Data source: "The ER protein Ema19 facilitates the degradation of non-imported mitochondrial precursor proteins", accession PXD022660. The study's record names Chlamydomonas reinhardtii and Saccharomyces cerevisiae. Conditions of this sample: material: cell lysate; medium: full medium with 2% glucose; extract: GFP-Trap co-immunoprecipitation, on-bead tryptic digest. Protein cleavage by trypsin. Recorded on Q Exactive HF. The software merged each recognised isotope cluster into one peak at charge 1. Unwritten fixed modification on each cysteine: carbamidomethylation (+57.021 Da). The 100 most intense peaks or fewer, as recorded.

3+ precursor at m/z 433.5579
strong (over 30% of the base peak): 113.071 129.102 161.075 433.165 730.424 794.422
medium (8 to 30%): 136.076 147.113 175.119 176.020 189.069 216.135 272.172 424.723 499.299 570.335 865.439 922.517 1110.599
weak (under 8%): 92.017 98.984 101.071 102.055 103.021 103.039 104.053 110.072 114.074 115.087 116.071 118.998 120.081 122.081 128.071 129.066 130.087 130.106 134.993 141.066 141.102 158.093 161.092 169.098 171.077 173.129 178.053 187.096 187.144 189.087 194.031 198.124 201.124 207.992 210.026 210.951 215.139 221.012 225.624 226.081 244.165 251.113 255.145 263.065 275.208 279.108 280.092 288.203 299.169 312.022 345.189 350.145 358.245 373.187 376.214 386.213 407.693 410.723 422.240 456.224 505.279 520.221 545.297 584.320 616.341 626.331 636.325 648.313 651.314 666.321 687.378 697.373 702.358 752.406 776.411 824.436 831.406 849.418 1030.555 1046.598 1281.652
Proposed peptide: GMTSKPAGFM(+15.99)KK 99%
Modifications: oxidation on M10
Formula: C56H95N15O16S2
Calculated monoisotopic mass: 1297.6523 Da
Matched intensity: 43%
Backbone bonds with an ion: 9 of 11
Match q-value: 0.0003
Protein: Small ribosomal subunit protein uS19 (RPS15, Q01855)
Location: 48-59
Protein's organism: Saccharomyces cerevisiae
Marked peaks:
y_1: 147.113
y_2: 275.208
y_3: 422.240
y_5: 626.331
y_6: 697.373
y_7: 794.422
y_8: 922.517
y_9^2: 505.279
y_10: 1110.599
b_2: 189.069
y_1-H2O: 129.102
y_1-NH3: 130.087
y_3-CH4SO: 358.245
y_7-CH4SO: 730.424
y_10-CH4SO: 1046.598
a_2: 161.075
internal PAGF: 373.187
internal PAGFM(+15.99): 520.221
internal PAGFM(+15.99)K: 648.313
M immonium: 104.053
F immonium: 120.081
y_1-H2O isotope: 130.106